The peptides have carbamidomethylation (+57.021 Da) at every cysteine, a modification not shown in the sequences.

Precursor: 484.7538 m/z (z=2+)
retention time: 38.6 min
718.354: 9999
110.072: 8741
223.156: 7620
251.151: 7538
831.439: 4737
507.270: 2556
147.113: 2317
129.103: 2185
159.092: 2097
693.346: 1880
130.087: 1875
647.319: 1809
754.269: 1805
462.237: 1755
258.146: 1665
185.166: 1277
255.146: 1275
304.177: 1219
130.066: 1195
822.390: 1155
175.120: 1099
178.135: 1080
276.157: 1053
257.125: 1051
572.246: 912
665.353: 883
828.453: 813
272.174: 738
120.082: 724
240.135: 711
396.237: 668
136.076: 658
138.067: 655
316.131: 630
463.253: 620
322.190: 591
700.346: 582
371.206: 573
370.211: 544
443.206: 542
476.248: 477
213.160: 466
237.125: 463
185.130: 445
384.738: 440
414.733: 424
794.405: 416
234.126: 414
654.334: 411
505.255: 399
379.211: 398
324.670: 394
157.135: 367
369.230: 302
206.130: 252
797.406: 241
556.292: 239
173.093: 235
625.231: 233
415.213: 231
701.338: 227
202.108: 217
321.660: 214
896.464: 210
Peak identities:
110.07  immonium H
129.10  y1-H2O
130.09  y1-NH3
147.11  y1
157.14  LA-CO internal
159.09  immonium W
185.13  LA internal
223.16  a2
251.15  b2
257.13  AGQ internal
258.15  y2-H2O
276.16  y2
304.18  b3-H2O
316.13  WE internal
322.19  b3
370.21  LAGQ internal
379.21  b4
443.21  AGQW internal
462.24  y3
507.27  b5
647.32  y5
665.35  a6
693.35  b6
700.35  y6-H2O
718.35  y6
822.39  b7
831.44  y7
Putative peptide: HLAGQWEK
Confidence in the match: confident, 99%
Chemical formula: C44H65N13O12
Error: +5.7 ppm
Share of listed intensity explained: 75%
Source protein: Coiled-coil domain-containing protein 22 (CCDC22, O60826)
Order taken from the database: none

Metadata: The sample analysed here came from Homo sapiens. The peptide ions were fragmented by HCD.